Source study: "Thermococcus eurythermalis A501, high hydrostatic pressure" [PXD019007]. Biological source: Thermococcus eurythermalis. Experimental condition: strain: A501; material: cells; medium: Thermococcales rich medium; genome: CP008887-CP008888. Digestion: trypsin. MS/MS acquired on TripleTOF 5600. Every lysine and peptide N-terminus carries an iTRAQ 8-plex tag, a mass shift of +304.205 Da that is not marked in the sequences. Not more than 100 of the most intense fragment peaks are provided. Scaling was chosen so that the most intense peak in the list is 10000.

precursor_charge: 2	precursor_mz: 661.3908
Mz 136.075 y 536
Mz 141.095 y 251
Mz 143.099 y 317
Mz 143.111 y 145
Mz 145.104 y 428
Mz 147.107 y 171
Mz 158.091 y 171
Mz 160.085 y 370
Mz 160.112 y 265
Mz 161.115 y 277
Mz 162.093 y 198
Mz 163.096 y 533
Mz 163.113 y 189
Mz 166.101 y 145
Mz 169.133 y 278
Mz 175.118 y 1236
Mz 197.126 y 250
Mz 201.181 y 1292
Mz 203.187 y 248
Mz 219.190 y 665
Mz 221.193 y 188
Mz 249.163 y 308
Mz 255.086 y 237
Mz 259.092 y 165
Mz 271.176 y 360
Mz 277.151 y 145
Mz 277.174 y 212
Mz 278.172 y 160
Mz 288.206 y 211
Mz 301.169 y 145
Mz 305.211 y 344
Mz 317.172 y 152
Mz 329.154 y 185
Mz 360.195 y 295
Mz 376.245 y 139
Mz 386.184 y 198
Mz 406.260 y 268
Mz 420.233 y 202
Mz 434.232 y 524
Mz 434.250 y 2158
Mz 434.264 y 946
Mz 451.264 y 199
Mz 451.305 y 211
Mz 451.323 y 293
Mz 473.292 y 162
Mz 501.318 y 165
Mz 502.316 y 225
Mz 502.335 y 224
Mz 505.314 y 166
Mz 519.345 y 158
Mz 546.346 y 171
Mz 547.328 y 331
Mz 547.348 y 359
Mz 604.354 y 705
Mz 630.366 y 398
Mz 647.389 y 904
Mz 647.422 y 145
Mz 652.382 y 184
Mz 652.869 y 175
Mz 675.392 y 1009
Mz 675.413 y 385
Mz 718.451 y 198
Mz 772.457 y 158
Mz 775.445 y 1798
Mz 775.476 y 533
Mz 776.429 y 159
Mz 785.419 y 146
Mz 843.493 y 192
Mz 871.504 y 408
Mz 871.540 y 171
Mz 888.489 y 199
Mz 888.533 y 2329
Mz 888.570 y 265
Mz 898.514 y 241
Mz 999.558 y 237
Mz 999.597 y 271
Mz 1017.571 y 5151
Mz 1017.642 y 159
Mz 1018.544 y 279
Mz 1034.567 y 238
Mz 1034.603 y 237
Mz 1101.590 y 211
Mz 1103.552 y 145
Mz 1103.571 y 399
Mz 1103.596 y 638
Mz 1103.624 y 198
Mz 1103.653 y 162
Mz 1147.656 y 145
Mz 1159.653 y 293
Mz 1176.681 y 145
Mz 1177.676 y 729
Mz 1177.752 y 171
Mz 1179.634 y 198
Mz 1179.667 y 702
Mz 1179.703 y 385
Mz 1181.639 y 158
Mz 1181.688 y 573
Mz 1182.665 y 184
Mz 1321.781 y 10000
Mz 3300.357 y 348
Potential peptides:
1. EIGAPVYLR | secure, 99%
Mods: only the fixed ones
Formula: C54[13C]7H100N15[15N]O16
Error: -2.9 ppm
Bond coverage: 8 of 8
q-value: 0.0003
Species: Thermococcus eurythermalis
Matched peaks: [(136.075, "immonium Y"), (158.091, "y(1)-NH3"), (175.118, "y(1)"), (271.176, "y(2)-NH3"), (288.206, "y(2)"), (305.211, "tag ion"), (406.260, "a(1)"), (434.232, "y(3)-NH3"), (434.250, "b(1)"), (451.264, "y(3)"), (519.345, "a(2)"), (547.348, "b(2)"), (604.354, "b(3)"), (630.366, "y(5)-NH3"), (647.389, "y(5)"), (652.382, "parent-H2O^2+"), (652.869, "parent-NH3^2+"), (675.392, "b(4)"), (772.457, "b(5)"), (775.445, "y(7)"), (871.504, "b(6)"), (888.533, "y(8)"), (1034.567, "b(7)"), (1147.656, "b(8)")]